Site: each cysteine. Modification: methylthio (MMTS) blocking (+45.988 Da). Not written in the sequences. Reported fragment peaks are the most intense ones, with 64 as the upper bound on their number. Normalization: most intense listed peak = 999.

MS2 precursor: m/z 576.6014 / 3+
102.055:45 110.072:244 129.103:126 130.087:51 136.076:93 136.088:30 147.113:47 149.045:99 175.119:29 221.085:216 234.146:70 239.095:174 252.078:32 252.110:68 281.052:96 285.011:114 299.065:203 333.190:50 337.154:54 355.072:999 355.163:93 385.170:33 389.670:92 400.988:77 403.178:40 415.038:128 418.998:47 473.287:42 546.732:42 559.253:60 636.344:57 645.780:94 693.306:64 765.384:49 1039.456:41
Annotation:
- 102.055: immonium E
- 110.072: immonium H
- 136.076: immonium Y
- 175.119: y1
- 385.170: b3-H2O
- 389.670: b6++
- 403.178: b3
- 473.287: y4
- 546.732: b9++
- 636.344: y5
- 765.384: y6
Top candidate: HQHIM(ox)DANEYIQGR
Confidence: good, 90%
Modifications: oxidation on M5
Elemental formula: C72H110N24O24S
Intensity explained: 20%
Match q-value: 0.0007

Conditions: Organism of origin: Saccharomyces cerevisiae. Sample conditions: material: mitochondria; method: Orbitrap Exploris 480, DDA positive mode. The protease used was trypsin.